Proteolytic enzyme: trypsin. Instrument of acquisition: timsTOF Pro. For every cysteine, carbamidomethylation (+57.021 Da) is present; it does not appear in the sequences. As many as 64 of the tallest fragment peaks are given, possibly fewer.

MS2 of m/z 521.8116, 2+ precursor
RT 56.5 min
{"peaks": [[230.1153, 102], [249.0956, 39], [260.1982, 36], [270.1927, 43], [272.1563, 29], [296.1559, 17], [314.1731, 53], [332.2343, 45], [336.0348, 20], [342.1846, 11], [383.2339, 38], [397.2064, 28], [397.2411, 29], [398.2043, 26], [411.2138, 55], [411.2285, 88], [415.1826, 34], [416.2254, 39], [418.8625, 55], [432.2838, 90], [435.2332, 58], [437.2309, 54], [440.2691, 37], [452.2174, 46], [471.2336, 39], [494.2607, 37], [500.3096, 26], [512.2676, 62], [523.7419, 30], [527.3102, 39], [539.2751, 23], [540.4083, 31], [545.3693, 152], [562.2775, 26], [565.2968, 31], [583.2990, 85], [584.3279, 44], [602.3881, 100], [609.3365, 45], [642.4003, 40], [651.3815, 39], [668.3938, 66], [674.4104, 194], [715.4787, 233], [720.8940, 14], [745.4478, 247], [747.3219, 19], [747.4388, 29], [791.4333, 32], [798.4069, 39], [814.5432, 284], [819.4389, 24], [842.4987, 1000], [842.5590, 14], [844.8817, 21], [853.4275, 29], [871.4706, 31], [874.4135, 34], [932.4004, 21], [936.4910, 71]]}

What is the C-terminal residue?
That is lysine (K).

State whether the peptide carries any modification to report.
Nope.

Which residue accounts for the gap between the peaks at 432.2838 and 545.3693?
Gap 113.0855: leucine or isoleucine (L/I), residue mass 113.0841.

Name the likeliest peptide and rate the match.
SIPAEITALK
Match probability: 99%

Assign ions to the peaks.
842.4987 [y8] | 745.4478 [y7] | 674.4104 [y6] | 545.3693 [y5] | 432.2838 [y4] | 411.2285 [internal IPAE] | 314.1731 [internal AEI] | 260.1982 [y2]

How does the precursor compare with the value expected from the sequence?
Calculated m/z 521.8108 implies an error of +1.6 ppm.

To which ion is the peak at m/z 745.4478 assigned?
The identity of the m/z 745.4478 peak is y7: the last 7 residues (AEITALK), charge 1+.

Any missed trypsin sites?
No missed cleavages.